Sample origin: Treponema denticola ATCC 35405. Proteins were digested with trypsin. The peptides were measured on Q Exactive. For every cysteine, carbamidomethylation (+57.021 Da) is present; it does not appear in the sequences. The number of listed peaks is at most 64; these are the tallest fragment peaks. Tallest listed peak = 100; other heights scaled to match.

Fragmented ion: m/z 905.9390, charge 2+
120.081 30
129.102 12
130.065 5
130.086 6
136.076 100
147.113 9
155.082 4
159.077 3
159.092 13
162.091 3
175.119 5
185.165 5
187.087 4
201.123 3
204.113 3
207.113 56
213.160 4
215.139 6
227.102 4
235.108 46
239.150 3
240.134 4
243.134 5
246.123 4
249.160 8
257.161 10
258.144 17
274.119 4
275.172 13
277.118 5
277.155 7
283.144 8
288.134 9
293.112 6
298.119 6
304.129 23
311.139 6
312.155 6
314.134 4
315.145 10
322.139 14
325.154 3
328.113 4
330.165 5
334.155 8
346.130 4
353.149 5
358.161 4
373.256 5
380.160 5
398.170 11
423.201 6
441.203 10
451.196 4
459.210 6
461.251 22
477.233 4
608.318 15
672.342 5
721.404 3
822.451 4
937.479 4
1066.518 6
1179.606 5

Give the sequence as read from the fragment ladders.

Taking the precursor at m/z 905.9390 with its charge of 2+, we get a neutral mass of 1809.863 Da.

y series from the C-terminal end, starting value H2O + H+ (19.018):
y1 147.113: +128.095 = K
y2 275.172: +128.059 = Q
y3 461.251: +186.079 = W
y4 608.318: +147.067 = F
y5 721.404: +113.086 = L/I
y6 822.451: +101.047 = T
y7 937.479: +115.028 = D
y8 1066.518: +129.039 = E
y9 1179.606: +113.088 = L/I
From the end of the y ladder to the whole peptide (MH+): 631.26 = a stretch that the mass alone does not identify

From a start of one proton (1.007), the b ions read from the N-terminal end:
b2 235.108: +234.101 = a gap that fits A + Y, or F + S, or H + P (order open)
b3 322.139: +87.031 = S

Between the cleavages of b 322.139 and y 1179.606, by the precursor mass: 310.13 = a gap that fits F + Y (order open)

Combined: {234.101}S{310.13}LEDTLFWQK. These steps give only the mass of each gap. L stands for leucine or isoleucine, which have the same mass.

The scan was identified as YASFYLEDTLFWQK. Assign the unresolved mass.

YA weighs 234.100, for the gap of 234.101.
FY weighs 310.132, for the gap of 310.13.
Peptide mass: 1809.861 Da (calculated).

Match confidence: 99%
Labelled peaks: 147.113 = y1; 275.172 = y2; 461.251 = y3; 608.318 = y4; 721.404 = y5; 822.451 = y6; 937.479 = y7; 1066.518 = y8; 1179.606 = y9; 235.108 = b2; 322.139 = b3; 129.102 = y1-H2O; 130.086 = y1-NH3; 257.161 = y2-H2O; 258.144 = y2-NH3; 304.129 = b3-H2O; 451.196 = b4-H2O; 207.113 = a2; 159.077 = int AS; 215.139 = int TL; 243.134 = int LE; 249.160 = int YL-CO; 277.155 = int YL; 283.144 = int FY-CO; 311.139 = int FY; 312.155 = int DTL-H2O; 315.145 = int WQ; 330.165 = int DTL; 334.155 = int FW; 358.161 = int LED; 380.160 = int SFY-H2O; 398.170 = int SFY; 459.210 = int LEDT; 477.233 = int DTLF; 120.081 = imm F; 136.076 = imm Y; 159.092 = imm W